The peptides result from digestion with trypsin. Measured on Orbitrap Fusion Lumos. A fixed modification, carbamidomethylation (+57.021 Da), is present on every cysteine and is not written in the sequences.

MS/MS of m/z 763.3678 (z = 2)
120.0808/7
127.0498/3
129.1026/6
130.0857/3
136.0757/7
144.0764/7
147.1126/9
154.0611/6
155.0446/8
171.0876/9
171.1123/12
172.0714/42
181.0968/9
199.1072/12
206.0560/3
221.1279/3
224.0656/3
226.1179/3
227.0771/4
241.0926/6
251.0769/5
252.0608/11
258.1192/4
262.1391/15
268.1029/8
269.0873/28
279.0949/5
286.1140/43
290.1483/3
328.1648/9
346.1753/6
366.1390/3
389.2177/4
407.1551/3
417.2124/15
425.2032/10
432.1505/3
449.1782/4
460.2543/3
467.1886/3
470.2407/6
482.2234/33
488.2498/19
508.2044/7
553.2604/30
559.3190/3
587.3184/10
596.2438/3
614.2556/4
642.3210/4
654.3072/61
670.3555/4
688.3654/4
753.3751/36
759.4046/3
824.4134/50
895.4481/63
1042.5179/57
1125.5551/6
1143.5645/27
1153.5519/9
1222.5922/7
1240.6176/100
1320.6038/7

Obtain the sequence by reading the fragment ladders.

The precursor, m/z 763.3678 with charge state 2+, has neutral mass 1524.721 Da.

y series, read from the C-terminus, beginning at water plus a proton (19.018):
y1 147.1126: +128.0948 = K
y2 262.1391: +115.0265 = D
y3 425.2032: +163.0641 = Y
y4 482.2234: +57.0202 = G
y5 553.2604: +71.0370 = A
y6 654.3072: +101.0468 = T
y7 753.3751: +99.0679 = V
y8 824.4134: +71.0383 = A
y9 895.4481: +71.0347 = A
y10 1042.5179: +147.0698 = F
y11 1143.5645: +101.0466 = T
y12 1240.6176: +97.0531 = P
Subtracting the last y ion from MH+: 285.11 = a stretch that the mass alone does not identify

The b ladder begins at 1.007 (a proton) and is read from the N-terminus:
b2 172.0714: +171.0641 = perhaps G + N (order unknown)
b3 286.1140: +114.0426 = N

Combined: {171.0641}NPTFAAVTAGYDK. These steps give only the mass of each gap.

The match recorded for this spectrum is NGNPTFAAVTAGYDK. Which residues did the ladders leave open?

The gap of 171.0641 is NG, calculated 171.064.
Whole peptide: calculated 1524.721 Da, measured 1524.721.

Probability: 0.99
Fragment ions: y12+ 1240.6176, y9+ 895.4481, y6+ 654.3072, y10+ 1042.5179, y8+ 824.4134, b3+ 286.1140, b2+ 172.0714, y7+ 753.3751, y4+ 482.2234, y5+ 553.2604, b3-NH3+ 269.0873, y11+ 1143.5645, internal-PTFAA 488.2498, y2+ 262.1391, internal-PTFA 417.2124, internal-PT 199.1072, internal-AV 171.1123, internal-PTFAAV 587.3184, y3+ 425.2032, internal-PTF-H2O 328.1648, internal-PT-H2O 181.0968, y1+ 147.1126, b2-NH3+ 155.0446, b3-H2O+ 268.1029, a2+ 144.0764, F immonium 120.0808, Y immonium 136.0757, y11-H2O+ 1125.5551, b2-H2O+ 154.0611, y1-H2O+ 129.1026, internal-PTF 346.1753, internal-YD 279.0949, b6-NH3+ 614.2556, internal-FAAV 389.2177, a3+ 258.1192, internal-FAA 290.1483, internal-AGYD 407.1551, y1-NH3+ 130.0857, b4-NH3+ 366.1390, b5-NH3+ 467.1886